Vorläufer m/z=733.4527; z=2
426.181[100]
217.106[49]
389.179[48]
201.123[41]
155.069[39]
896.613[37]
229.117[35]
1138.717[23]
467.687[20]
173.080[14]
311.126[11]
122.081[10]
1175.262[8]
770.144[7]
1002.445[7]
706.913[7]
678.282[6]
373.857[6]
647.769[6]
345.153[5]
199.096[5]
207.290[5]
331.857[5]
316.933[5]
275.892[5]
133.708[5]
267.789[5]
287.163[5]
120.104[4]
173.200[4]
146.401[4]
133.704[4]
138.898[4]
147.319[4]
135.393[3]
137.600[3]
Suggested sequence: DLVGANPIILVITK (prob. 0.60)
Observed mass: 1464.891 Da
Annotation: 201.123: a2, 229.117: b2, 896.613: y8, 1138.717: y11

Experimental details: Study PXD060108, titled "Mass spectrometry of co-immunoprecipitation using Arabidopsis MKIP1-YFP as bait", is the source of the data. The analysed material came from Arabidopsis thaliana. Co-immunoprecipitation with anti-YFP beads coupled to shotgun proteomics was used to identify proteins bound to the plastid protein MKIP1 in Arabidopsis lines expressing MKIP1-YFP, with untransformed wild-type (Col-0) plants as controls. Three independent experiments with multiple replicate plants were analysed separately. The sample was digested using trypsin. Source instrument: Q Exactive. Multiply charged fragments may be listed at their singly charged m/z, since the data were charge-deconvoluted.